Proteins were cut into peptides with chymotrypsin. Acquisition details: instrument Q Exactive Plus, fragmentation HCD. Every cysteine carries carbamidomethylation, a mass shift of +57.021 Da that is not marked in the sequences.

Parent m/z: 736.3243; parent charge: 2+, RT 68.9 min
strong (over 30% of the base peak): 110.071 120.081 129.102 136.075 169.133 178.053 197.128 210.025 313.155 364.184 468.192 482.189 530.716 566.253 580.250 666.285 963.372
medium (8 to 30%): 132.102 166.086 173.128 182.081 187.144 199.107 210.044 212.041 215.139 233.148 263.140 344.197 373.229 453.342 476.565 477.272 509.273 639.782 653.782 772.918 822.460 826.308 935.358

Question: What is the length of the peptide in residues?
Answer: Residues: 12.

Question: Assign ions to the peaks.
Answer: imm. H at 110.071, imm. F at 120.081, imm. Y at 136.075, y1+ at 166.086, PV-CO internal at 169.133, PV internal at 197.128, y2+ at 313.155, PVF internal at 344.197, b8++ at 482.189, y4+ at 509.273, b9++ at 530.716, b10++ at 580.250, b11++ at 653.782, b6+ at 666.285, b7+ at 826.308, b8+ at 963.372

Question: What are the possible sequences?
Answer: SSRYGDCHPVFF
Match confidence: 99%

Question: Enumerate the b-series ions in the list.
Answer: b6, b7, b8, b9, b10 and b11.